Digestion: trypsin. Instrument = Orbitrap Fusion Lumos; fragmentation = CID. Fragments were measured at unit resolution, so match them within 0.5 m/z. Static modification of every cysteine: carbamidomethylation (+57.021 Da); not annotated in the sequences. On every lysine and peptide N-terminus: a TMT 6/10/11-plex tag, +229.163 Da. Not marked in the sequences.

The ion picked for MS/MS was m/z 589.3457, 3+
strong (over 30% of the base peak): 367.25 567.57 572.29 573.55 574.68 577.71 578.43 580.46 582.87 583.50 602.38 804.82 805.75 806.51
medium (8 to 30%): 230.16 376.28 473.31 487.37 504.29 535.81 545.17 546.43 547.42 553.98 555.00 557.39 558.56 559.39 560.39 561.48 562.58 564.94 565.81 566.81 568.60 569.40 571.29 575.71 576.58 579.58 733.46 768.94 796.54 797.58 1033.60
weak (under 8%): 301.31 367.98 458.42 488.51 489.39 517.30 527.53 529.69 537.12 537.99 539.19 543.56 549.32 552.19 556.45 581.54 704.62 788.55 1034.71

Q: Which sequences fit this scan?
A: ASVDSTQDKK
Probability: 0.99
Alternatives: none found

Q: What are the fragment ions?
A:
b1: 301.31
y2 2+: 367.25
y1: 376.28
b3: 487.37
b8 2+: 517.30
y6 2+: 582.87
b4: 602.38
y2 or y9 2+: 733.46
b8: 1033.60
b8 iso1: 1034.71

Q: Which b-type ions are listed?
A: b1, b3, b4 and b8.